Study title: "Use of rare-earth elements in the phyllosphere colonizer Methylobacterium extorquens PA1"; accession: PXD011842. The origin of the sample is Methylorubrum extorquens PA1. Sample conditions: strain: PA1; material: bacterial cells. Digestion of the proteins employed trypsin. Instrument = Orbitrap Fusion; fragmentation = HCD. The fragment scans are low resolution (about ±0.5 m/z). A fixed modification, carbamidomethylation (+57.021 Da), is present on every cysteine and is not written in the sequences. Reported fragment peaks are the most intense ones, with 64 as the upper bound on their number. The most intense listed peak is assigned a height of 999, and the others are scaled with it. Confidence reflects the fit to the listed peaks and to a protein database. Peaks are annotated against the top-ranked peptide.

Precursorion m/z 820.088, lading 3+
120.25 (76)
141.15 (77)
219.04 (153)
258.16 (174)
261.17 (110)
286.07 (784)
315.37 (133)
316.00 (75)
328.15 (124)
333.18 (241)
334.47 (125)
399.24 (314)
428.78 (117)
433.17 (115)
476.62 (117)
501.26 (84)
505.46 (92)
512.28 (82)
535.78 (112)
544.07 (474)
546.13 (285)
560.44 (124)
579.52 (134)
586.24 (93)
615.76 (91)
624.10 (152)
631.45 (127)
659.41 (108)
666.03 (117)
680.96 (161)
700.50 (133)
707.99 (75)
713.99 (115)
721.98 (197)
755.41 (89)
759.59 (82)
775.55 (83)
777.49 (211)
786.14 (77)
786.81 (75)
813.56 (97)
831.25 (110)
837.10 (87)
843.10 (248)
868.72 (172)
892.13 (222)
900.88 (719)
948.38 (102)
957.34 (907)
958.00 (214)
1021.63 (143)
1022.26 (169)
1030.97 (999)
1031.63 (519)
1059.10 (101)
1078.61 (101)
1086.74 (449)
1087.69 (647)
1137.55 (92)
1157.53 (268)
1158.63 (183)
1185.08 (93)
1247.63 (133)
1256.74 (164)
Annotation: y5 = 631.45, y5²⁺ = 316.00, y6 = 759.59, y9 = 1086.74, y9²⁺ = 544.07, y10 = 1157.53, y10²⁺ = 579.52, y11 = 1256.74, y13²⁺ = 721.98, y14²⁺ = 786.14, y15²⁺ = 843.10, y16²⁺ = 900.88, y17²⁺ = 957.34, y18²⁺ = 1030.97, b3 = 286.07, b4 = 399.24, b5 = 546.13, b6 = 659.41, y14-H2O²⁺ = 777.49, y18-H2O²⁺ = 1021.63, a3 = 258.16, imm. F = 120.25, y10 iso1 = 1158.63
Possible identities:
* ADVIFLDLEDAVAPDDKEQARK, 99%
Modified residues: none; Molecular formula: C107H172N28O38; Matched intensity: 55%; Cleavages seen: 12 of 21; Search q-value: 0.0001; Protein match: CoA ester lyase (mclA, P71503); Position in protein: 36-57; Neutral mass: 2457.242 Da